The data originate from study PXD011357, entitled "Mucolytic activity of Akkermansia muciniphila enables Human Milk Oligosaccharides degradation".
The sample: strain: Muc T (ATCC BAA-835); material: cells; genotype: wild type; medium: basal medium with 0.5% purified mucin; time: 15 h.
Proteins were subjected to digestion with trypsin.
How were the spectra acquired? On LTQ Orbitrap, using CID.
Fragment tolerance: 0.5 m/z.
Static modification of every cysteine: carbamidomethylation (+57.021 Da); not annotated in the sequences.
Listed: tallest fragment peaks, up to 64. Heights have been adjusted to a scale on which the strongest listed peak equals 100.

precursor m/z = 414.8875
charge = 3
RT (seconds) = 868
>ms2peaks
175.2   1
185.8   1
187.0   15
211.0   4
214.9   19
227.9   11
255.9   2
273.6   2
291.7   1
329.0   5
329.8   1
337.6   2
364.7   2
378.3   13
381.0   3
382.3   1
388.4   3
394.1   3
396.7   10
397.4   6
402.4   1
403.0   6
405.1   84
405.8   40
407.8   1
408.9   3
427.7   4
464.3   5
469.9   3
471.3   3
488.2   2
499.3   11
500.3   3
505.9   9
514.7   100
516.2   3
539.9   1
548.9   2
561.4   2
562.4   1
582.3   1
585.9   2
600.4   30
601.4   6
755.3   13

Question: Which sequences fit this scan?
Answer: TLSSVPGHPGYK
Conf.: secure

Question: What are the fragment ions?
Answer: 187.0 a2 | 378.3 y7(2+) | 427.7 y8(2+) | 464.3 y4 | 505.9 y10-18(2+) | 514.7 y10(2+) | 755.3 y7

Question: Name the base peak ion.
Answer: mz=514.7; ion=y10(2+); description=the last 10 residues (SSVPGHPGYK), charge 2+

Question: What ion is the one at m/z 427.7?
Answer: m/z 427.7 is identified as y8(2+), representing the last 8 residues (VPGHPGYK), charge 2+.

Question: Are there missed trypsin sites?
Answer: Count: 0.